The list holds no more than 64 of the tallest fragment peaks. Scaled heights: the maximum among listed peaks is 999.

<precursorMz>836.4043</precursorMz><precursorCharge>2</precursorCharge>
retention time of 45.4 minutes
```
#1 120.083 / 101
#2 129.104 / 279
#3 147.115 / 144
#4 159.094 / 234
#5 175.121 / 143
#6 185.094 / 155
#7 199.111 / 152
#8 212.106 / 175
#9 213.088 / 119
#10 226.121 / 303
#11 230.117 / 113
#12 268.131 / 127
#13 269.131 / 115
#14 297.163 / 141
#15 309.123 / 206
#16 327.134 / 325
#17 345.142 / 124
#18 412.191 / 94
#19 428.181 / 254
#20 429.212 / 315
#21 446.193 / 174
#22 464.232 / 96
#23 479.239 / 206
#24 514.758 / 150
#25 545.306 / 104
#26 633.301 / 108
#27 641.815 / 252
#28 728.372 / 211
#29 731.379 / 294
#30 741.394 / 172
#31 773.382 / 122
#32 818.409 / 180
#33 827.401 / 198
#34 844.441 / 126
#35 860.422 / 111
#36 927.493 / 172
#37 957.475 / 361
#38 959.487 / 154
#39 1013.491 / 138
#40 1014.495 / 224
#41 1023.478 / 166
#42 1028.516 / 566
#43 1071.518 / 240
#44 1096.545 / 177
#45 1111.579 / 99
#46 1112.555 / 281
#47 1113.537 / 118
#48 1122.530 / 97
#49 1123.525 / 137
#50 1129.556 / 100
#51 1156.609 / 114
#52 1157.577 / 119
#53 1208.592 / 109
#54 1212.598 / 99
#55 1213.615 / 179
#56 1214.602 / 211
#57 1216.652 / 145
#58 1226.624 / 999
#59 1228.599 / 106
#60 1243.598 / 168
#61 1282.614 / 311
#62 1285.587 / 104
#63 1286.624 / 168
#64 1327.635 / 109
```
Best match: ESQTPTPSATSFFSGK
Certainty: fairly confident, 90%
Calculated mass: 1670.7788 Da | Bond coverage: 8 of 15 | Neutral mass: 1670.794 Da
Explained peaks:
imm. F 120.08
y1-H2O 129.10
y1 147.12
b3-H2O 327.13
b3 345.14
b4-H2O 428.18
b4 446.19
y10++ 514.76
y14++ 728.37
y7 773.38
precursor-H2O++ 827.40
y8 844.44
y10 1028.52
y11-NH3 1112.56
y11 1129.56
y12-H2O 1208.59
y12 1226.62
y13 1327.64

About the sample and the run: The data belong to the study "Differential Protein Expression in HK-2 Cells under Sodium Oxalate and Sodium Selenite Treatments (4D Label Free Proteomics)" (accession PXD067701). Sampled organism(s): Homo sapiens. Sample conditions: strain: HK-2; material: cells; treatment: sodium oxalate. Protein digestion was performed with trypsin. The mass spectrometer used was Q Exactive, with HCD as the fragmentation method.